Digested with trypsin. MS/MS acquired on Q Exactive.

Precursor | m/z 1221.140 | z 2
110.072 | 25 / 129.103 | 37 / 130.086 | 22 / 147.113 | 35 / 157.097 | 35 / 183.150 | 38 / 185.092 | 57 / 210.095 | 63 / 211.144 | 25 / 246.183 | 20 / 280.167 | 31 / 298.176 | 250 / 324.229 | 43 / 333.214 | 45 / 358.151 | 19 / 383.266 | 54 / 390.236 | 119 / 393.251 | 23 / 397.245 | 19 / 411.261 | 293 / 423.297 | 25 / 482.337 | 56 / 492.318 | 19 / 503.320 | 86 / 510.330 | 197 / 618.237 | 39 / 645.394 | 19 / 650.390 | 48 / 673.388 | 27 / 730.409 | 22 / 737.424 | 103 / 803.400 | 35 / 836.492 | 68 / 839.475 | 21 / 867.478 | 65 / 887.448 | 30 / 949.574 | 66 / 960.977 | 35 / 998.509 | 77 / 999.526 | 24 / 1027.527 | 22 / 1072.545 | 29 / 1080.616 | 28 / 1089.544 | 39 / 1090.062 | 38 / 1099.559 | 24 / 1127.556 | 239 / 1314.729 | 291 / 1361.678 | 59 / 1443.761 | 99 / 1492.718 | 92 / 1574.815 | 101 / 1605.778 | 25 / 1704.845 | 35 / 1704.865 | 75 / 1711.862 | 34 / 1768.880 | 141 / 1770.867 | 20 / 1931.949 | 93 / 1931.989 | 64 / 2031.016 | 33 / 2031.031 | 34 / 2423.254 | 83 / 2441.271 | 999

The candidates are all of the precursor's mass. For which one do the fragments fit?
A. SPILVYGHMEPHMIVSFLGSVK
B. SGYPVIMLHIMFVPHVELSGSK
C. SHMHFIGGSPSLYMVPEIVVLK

Pick A, SPILVYGHMEPHMIVSFLGSVK. Totals of matched b and y ions: 32 for A, 3 for B and 1 for C.

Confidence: very strong, 99%
Fragment assignments:
110.072  imm H
129.103  y1-H2O+
130.086  y1-NH3+
147.113  y1+
157.097  a2+
183.150  int(PI-CO)
185.092  b2+
211.144  int(PI)
246.183  y2+
280.167  b3-H2O+
298.176  b3+
324.229  int(PIL)
333.214  y3+
358.151  int(YGH)
383.266  a4+
390.236  y4+
393.251  b4-H2O+
411.261  b4+
423.297  int(PILV)
482.337  a5+
492.318  b5-H2O+
503.320  y5+
510.330  b5+
645.394  a6+
650.390  y6+
673.388  b6+
730.409  b7+
737.424  y7+
803.400  b14++
836.492  y8+
839.475  a8+
867.478  b8+
887.448  b16-H2O++
949.574  y9+
960.977  b17-H2O++
998.509  b9+
1072.545  y19++
1080.616  y10+
1089.544  b20-H2O++
1099.559  a10+
1127.556  b10+
1314.729  y12+
1361.678  b12+
1443.761  y13+
1492.718  b13+
1574.815  y14+
1605.778  b14+
1704.865  b15+
1711.862  y15+
1768.880  y16+
1931.949  y17+
2031.016  y18+
2441.271  p+